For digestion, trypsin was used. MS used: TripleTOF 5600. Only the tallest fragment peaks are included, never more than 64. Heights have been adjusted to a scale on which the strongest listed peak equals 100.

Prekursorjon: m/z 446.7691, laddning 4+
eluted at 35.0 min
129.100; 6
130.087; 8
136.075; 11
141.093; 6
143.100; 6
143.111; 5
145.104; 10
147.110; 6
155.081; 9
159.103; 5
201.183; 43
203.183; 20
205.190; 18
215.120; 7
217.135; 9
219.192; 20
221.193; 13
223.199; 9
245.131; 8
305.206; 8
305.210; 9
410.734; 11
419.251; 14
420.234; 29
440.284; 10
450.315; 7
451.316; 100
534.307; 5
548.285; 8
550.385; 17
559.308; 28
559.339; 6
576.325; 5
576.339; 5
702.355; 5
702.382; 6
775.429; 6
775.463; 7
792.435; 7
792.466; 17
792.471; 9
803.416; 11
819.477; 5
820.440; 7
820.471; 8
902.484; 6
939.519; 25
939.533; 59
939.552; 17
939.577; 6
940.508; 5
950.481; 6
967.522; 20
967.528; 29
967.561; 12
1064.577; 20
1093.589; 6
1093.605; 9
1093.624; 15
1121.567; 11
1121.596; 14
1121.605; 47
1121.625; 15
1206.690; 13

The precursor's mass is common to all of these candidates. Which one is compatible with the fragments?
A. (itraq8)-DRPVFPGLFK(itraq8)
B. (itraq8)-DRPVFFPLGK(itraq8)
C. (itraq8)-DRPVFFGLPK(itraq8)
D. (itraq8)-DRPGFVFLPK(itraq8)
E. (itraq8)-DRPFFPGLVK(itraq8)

Option: E; peptide: (itraq8)-DRPFFPGLVK(itraq8).

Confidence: very strong
Assignments:
- 451.316: y1
- 550.385: y2
- 420.234: b1
- 576.339: b2
- 820.471: b4
- 410.734: b4++
- 967.528: b5
- 1064.577: b6
- 1121.605: b7
- 559.308: b2-NH3
- 792.466: a4
- 939.533: a5
- 1093.605: a7
- 305.210: cleaved tag